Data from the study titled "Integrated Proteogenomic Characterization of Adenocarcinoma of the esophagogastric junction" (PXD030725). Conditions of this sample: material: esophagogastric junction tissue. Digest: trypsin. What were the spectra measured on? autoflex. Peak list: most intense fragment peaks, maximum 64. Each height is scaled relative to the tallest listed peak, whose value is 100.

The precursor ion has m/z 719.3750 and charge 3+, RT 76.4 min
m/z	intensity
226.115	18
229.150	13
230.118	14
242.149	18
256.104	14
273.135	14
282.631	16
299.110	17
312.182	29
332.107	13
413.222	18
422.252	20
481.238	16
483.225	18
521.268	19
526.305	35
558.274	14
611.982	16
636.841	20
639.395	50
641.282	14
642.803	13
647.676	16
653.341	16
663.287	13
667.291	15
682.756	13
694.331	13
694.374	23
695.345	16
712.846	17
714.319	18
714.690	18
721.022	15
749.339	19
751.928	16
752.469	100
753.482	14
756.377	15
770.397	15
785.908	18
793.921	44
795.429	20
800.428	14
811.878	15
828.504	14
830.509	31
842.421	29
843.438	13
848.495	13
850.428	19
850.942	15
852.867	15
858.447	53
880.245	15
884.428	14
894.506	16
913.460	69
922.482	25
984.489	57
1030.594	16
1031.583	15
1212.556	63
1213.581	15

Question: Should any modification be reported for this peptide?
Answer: No, nothing to report.

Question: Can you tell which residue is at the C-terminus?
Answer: R (arginine).

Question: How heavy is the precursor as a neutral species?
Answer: The neutral mass is 2155.103 Da, from (m/z − 1.00728) × 3.

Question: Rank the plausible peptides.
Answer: AGALQESLNQNFMLIITHR [firm]

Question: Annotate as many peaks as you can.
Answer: 242.149 [int(GAL)] | 312.182 [y2+] | 413.222 [y3+] | 526.305 [y4+] | 636.841 [y10++] | 639.395 [y5+] | 752.469 [y6+] | 770.397 [b8+] | 793.921 [y13++] | 858.447 [y14++] | 884.428 [b9+] | 913.460 [y15-H2O++] | 922.482 [y15++] | 1030.594 [y8+]

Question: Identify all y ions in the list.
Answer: y2, y3, y4, y5, y6, y8, y10, y13, y14 and y15.

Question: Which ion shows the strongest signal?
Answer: m/z 752.469, ion y6+, the last 6 residues (LIITHR), charge 1+.

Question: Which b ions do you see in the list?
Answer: b8 and b9.

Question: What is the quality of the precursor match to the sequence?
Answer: Error in ppm: -8.2 (calculated m/z 719.3809).